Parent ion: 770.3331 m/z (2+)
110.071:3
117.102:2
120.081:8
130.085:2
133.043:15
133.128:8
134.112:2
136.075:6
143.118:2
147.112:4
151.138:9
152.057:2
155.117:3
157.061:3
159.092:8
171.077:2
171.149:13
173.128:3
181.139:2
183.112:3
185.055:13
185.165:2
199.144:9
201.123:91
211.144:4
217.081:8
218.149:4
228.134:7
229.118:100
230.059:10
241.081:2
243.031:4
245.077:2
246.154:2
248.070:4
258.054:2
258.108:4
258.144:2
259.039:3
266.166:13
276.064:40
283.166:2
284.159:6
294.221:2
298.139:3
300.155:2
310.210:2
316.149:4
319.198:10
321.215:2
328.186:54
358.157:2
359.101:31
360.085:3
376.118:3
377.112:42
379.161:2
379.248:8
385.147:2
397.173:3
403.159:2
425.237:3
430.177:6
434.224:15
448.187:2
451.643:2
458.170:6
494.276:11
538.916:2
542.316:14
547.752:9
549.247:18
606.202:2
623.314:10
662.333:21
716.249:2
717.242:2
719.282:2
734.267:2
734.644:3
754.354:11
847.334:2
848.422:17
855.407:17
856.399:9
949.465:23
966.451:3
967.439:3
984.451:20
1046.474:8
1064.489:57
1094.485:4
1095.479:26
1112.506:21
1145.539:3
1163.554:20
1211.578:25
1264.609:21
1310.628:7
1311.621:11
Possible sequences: {"C(+57.02)DTVDTWLDDTAK": "confident, 99%"}
Calculated monoisotopic mass: 1538.6559 Da | Matched intensity: 55% | Bond coverage: 11 of 12 | Source protein: Cytoplasmic dynein 1 heavy chain 1 (DYNC1H1, Q14204) | Precursor neutral mass: 1538.652 Da
Ion assignments: y1-NH3 at 130.085, a1 at 133.043, y1 at 147.112, imm W at 159.092, y2-NH3 at 201.123, internal-DT at 217.081, y2 at 218.149, internal-LD at 229.118, a2 at 248.070, b2-H2O at 258.054, b2 at 276.064, internal-DTV-H2O at 298.139, internal-DTV at 316.149, y3 at 319.198, b3-H2O at 359.101, b3 at 377.112, internal-DTW at 403.159, y4 at 434.224, b4-H2O at 458.170, y5 at 549.247, y6 at 662.333, y7 at 848.422, y8 at 949.465, y9-H2O at 1046.474, y9 at 1064.489, y10-H2O at 1145.539, y10 at 1163.554, y11 at 1264.609

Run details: The sample under study is from Homo sapiens. Sample conditions: strain: HCA2-hTert; material: primary fibroblasts; genotype: wild type; treatment: heavy SILAC labeling (13C6 Arg, 13C6 Lys); time: 4 days of labeling; medium: SILAC MEM with 15% dialyzed FBS; setting: confluent quiescent culture; fraction: 2. Fragmented using HCD.